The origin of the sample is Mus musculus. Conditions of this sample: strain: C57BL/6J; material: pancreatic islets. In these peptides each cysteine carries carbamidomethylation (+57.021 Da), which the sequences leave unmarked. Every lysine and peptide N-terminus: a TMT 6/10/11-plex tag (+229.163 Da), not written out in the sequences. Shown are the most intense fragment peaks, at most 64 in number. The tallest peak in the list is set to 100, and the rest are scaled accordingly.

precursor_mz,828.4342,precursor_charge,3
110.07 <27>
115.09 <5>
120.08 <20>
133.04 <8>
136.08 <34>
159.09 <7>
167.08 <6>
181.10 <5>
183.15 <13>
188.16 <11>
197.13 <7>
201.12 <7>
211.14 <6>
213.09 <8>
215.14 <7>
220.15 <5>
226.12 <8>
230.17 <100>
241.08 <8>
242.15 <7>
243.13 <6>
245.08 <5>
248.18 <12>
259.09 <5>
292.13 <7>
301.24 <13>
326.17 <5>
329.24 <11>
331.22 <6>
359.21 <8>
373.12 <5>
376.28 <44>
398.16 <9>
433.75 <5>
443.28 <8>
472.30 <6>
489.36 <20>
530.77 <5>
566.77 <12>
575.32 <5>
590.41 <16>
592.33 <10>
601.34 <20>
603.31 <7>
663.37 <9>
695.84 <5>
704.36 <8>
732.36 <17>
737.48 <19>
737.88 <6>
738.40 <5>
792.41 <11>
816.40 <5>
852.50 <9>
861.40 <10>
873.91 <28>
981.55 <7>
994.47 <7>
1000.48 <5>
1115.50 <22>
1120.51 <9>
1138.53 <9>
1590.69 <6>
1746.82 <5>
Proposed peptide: VNCEERN[Deamidated]VTGLEN[Deamidated]FTLK
Match confidence: secure
Also possible: none in contention
Modified residues: deamidation on N7 and deamidation on N13
Calculated monoisotopic mass: 2482.2779 Da
Explained intensity: 53%
Source protein: Thioredoxin domain-containing protein 15 (Txndc15, Q6P6J9)
Protein's organism: Mus musculus
Measured neutral mass: 2482.281 Da
Labelled peaks: 120.08: imm F; 133.04: imm C(cam); 230.17: whole tag; 301.24: a1; 329.24: b1; 376.28: y1; 443.28: b2; 489.36: y2; 566.77: b7++; 575.32: a3; 590.41: y3; 603.31: b3; 704.36: a4; 732.36: b4; 737.48: y4; 816.40: b12++; 852.50: y5; 861.40: b5; 873.91: b13++; 981.55: y6; 1000.48: b6-NH3; 1115.50: b7-NH3; 1746.82: b13